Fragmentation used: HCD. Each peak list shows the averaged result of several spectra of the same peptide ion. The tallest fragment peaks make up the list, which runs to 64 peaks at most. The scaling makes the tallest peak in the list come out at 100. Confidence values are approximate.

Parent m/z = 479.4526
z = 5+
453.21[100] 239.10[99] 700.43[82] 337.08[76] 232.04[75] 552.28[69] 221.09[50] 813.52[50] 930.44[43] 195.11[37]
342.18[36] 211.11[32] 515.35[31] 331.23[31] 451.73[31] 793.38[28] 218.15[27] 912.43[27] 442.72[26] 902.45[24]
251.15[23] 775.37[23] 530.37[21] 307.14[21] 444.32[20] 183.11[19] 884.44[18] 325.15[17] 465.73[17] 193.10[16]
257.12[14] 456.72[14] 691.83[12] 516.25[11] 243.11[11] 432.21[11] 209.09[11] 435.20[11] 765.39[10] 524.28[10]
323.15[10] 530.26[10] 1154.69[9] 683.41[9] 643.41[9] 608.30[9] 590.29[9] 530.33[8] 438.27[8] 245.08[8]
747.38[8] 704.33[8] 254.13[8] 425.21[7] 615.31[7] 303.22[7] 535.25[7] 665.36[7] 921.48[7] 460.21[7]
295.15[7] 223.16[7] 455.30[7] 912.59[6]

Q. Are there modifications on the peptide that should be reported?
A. Yes, specifically phosphorylation on H9.

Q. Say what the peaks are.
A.
* 218.15 = y2
* 331.23 = y3
* 444.32 = y4
* 515.35 = y5
* 643.41 = y6
* 700.43 = y7
* 813.52 = y8
* 912.59 = y9
* 1154.69 = y11
* 245.08 = b2
* 608.30 = b5
* 793.38 = b8
* 683.41 = y7-NH3
* 590.29 = b5-H2O
* 704.33 = b7-H2O
* 775.37 = b8-H2O
* 765.39 = a8
* 257.12 = internal GQA
* 323.15 = internal HGGA
* 342.18 = internal NQV

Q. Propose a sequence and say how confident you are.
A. EDLLHGGAH(ph)KTNQVLGQALLAK
ID confidence: 99%

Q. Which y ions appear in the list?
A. y2, y3, y4, y5, y6, y7, y8, y9 and y11.

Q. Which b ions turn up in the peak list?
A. b2, b5 and b8.

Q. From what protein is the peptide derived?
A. Tryptophan synthase beta chain (trpB, P0A879), residues 78 to 99.

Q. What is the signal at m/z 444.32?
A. Peak m/z 444.32 -> y4: the last 4 residues (LLAK), charge 1+.